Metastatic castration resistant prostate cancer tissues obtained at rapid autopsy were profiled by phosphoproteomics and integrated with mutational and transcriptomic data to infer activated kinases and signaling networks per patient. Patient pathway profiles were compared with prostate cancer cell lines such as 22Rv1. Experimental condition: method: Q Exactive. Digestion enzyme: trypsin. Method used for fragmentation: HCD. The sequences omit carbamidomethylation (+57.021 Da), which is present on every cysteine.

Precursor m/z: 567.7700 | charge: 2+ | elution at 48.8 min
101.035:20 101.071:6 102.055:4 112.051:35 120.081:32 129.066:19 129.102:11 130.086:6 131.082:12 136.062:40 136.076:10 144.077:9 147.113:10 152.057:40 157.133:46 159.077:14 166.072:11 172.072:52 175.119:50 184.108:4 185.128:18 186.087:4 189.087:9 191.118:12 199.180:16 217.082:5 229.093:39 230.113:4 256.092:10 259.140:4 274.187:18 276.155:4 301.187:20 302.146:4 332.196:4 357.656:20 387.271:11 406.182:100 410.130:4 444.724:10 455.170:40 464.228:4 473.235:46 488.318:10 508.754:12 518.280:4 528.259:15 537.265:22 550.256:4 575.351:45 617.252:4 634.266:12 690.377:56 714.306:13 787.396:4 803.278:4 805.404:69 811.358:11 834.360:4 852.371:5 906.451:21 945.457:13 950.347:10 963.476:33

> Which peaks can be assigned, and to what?
y7 (805.404), y6 (690.377), b2 (172.072), y1 (175.119), y9-H2O 2+ (473.235), y5 (575.351), b3 (229.093), y9 (963.476), y8 (906.451), b1 (101.035), int(AG) (129.066), y2 (274.187), int(GT) (159.077), y9-H2O (945.457), int(GT-CO) (131.082), y10-H2O 2+ (508.754), y3 (387.271), y8-H2O 2+ (444.724), y4 (488.318), a2 (144.077), int(ST) (189.087), int(AG-CO) (101.071), int(TD) (217.082), y7-H2O (787.396), int(AGT) (230.113)

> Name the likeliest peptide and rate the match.
(carb)-GAGTDDSTLVR
Confidence in the match: 0.99

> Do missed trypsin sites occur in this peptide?
Zero.

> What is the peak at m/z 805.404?
mz=805.404; ion=y7; description=the last 7 residues (DDSTLVR), charge 1+

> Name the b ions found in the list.
b1, b2 and b3.

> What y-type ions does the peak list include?
y1, y2, y3, y4, y5, y6, y7, y8 and y9.